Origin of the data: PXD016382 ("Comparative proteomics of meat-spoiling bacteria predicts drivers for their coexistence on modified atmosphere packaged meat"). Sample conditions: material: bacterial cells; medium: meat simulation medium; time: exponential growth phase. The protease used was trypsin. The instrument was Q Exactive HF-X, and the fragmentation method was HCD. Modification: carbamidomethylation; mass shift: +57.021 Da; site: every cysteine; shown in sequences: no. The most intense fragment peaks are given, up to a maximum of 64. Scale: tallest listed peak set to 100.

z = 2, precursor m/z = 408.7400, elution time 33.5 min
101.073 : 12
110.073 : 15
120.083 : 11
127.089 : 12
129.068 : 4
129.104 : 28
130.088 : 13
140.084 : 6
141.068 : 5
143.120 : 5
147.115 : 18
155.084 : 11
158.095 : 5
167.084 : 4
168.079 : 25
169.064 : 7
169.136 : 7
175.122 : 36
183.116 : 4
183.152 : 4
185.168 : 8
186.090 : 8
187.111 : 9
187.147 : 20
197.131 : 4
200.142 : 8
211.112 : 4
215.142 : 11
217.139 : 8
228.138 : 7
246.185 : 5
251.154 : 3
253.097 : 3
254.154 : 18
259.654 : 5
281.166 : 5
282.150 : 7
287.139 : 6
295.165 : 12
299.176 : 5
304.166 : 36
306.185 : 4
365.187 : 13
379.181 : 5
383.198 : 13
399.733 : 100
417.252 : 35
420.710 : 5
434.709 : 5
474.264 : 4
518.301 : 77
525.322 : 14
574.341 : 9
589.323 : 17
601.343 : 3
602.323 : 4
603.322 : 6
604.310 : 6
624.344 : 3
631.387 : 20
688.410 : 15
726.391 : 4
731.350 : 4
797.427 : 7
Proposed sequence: QGITIER
Probability: 0.99
Could also be: none found
Chemical formula: C34H61N11O12 | Calculated monoisotopic mass: 815.4501 Da | Bonds covered: 6 of 6 | Stretches of unproven order: none
Annotated peaks: {"p-H2O++": 399.733, "y4+": 518.301, "y2+": 304.166, "y1+": 175.122, "y3+": 417.252, "b2-H2O+": 168.079, "y5+": 631.387, "internal IT-CO": 187.147, "y6+": 688.410, "b4-NH3+": 383.198, "a1+": 101.073, "internal IT": 215.142, "b2+": 186.090, "b3-NH3+": 282.150, "b2-NH3+": 169.064, "y2-NH3+": 287.139, "a2+": 158.095, "b3+": 299.176, "y4++": 259.654, "b3-H2O+": 281.166, "internal IT-H2O": 197.131, "b6-H2O+": 624.344}